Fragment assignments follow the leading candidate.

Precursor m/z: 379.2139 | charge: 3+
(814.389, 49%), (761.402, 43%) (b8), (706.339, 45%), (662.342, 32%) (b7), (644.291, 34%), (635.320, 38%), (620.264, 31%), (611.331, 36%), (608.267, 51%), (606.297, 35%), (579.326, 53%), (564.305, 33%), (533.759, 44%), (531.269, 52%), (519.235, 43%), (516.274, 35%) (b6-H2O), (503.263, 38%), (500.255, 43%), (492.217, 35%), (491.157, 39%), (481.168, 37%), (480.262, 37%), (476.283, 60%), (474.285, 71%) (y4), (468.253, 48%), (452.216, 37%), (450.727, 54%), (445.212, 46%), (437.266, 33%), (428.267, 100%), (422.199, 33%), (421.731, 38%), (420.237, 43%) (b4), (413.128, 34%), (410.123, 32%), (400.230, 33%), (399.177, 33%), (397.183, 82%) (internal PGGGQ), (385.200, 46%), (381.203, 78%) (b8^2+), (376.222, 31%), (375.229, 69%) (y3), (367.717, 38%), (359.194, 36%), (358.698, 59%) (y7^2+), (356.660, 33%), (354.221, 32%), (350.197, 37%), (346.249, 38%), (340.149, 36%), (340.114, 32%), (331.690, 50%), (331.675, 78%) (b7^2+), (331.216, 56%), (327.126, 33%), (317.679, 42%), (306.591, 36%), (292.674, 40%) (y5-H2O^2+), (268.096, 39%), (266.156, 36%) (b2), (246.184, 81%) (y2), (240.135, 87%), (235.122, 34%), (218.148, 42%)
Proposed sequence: HKPGGGQVEVK (confidence 0.85)
PTMs: none
Molecular formula: C49H82N16O15
Bond coverage: 5 of 10
Protein: Microtubule-associated protein tau (MAPT, P10636)
Protein positions: 647-657
Observed mass: 1134.620 Da
Residues whose order the peaks leave open: H1-K2, P3-G4, G5-Q7, V10-K11

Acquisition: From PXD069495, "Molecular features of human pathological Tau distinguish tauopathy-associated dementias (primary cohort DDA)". Sample source (organism): Homo sapiens. Sample conditions: material: cerebral cortex; clinical group: Alzheimer disease; extract: sarkosyl-insoluble fraction. Enzyme: trypsin. Tandem mass spectra were obtained on timsTOF Pro.